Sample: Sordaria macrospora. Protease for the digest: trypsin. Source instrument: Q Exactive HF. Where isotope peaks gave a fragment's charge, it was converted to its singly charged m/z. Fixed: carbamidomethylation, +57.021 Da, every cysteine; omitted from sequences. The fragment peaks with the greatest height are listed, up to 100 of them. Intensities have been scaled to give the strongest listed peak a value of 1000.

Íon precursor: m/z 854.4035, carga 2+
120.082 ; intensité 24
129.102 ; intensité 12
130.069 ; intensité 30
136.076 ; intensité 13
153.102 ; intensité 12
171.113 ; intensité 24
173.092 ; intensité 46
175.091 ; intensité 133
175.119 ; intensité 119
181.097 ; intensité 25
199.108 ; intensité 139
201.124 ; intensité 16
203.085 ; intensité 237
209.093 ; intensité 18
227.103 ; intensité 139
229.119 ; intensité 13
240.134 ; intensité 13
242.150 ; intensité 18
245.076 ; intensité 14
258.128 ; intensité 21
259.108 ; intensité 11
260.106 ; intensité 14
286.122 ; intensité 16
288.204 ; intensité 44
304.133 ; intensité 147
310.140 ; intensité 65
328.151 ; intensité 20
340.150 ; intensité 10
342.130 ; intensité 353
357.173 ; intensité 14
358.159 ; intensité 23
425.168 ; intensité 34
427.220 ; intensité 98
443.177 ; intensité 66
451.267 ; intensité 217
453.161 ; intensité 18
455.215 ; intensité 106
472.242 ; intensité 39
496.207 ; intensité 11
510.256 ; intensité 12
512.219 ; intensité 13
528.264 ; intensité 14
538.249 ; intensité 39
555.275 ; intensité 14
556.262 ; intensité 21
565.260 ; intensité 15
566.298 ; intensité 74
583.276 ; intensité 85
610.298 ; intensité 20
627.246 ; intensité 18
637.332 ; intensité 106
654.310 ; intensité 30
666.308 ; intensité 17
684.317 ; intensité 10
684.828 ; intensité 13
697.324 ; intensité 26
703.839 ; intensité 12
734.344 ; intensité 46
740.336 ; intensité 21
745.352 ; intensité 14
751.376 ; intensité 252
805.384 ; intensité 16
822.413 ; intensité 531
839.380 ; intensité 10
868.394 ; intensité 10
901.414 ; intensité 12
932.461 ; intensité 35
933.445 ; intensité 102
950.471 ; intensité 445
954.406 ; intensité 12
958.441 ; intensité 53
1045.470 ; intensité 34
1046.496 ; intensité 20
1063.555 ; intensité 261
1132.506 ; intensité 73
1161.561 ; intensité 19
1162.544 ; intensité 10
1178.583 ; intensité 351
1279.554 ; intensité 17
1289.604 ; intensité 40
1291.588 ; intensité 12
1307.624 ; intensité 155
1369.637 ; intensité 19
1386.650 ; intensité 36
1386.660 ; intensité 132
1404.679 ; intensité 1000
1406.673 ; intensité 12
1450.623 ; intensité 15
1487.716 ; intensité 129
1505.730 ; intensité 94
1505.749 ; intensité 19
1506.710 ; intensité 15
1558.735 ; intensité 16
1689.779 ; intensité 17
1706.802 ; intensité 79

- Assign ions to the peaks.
  y1 +R: 175.119
y2 +I: 288.204
y3 +Y: 451.267
y4 +D: 566.298
y5 +A: 637.332
y6 +N: 751.376
y7 +A: 822.413
y8 +Q: 950.471
y9 +L: 1063.555
y10 +D: 1178.583
y11 +E: 1307.624
y11²⁺: 654.310
y12 +P: 1404.679
y13 +T: 1505.730
b2 +MA: 203.085
b3 +T: 304.133
y6-NH3: 734.344
y7-NH3: 805.384
y8-H2O: 932.461
y8-NH3: 933.445
y10-NH3: 1161.561
y11-H2O: 1289.604
y12-H2O: 1386.660
y13-H2O: 1487.716
b3-H2O: 286.122
b5-H2O: 512.219
b6-H2O: 627.246
b7-H2O: 740.336
b8-H2O: 868.394
a2: 175.091
internal TP-CO: 171.113
internal AT: 173.092
internal TP-H2O: 181.097
internal TP: 199.108
internal DL-CO: 201.124
internal PE-H2O: 209.093
internal PE: 227.103
internal DL: 229.119
internal LQ: 242.150
internal ED: 245.076
internal TPE-H2O: 310.140
internal TPE: 328.151
internal EDL-H2O: 340.150
internal PED: 342.130
internal EDL: 358.159
internal TPED: 443.177
internal PEDL: 455.215
internal PEDLQ: 583.276
Imm-Y: 136.076

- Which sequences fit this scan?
  MATPEDLQANADYIR
Assignment confidence: almost certain, 99%

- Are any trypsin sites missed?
  The peptide contains none.

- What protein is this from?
  Biotin carboxylase (SMACR_09567, A0A8S8ZG96), residues 90 to 104.